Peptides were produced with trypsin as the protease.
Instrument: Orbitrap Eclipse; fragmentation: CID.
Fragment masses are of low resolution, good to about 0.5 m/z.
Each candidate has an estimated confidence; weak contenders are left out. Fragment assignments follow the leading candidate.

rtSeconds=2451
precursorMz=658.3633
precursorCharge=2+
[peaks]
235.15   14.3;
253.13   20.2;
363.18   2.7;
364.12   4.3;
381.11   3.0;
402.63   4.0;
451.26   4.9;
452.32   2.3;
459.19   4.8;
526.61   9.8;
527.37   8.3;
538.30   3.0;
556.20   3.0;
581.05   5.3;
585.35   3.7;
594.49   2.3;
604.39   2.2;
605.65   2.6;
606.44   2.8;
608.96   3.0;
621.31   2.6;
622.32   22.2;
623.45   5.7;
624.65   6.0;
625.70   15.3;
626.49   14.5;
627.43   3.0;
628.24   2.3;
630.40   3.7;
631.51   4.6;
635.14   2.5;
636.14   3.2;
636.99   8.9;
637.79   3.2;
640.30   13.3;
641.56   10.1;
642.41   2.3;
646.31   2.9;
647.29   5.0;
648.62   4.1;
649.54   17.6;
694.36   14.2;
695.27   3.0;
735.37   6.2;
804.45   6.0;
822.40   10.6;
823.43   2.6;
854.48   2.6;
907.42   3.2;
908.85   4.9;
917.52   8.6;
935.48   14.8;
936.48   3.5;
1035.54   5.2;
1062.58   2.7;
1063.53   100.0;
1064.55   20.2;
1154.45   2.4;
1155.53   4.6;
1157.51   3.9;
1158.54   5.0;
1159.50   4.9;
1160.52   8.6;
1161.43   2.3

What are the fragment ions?
235.15 -> y2-H2O; 253.13 -> y2; 363.18 -> y3-H2O; 364.12 -> y3-NH3; 381.11 -> y3; 604.39 -> b3-H2O; 622.32 -> b3; 623.45 -> b3 isotope; 649.54 -> precursor-H2O++; 694.36 -> y6; 695.27 -> y6 isotope; 735.37 -> b4; 804.45 -> b5-H2O; 822.40 -> b5; 823.43 -> b5 isotope; 917.52 -> b6-H2O; 935.48 -> b6; 936.48 -> b6 isotope; 1035.54 -> a7; 1063.53 -> b7; 1064.55 -> b7 isotope; 1160.52 -> b8; 1161.43 -> b8 isotope

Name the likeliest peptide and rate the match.
(tmtpro)-TTDLSIQPH (very strong, 99%)

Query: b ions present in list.
b3, b4, b5, b6, b7 and b8.

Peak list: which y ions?
y2, y3 and y6.

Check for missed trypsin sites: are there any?
Zero missed sites.

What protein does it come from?
Protein AHNAK2 (AHNAK2, Q8IVF2), residues 3848 to 3856.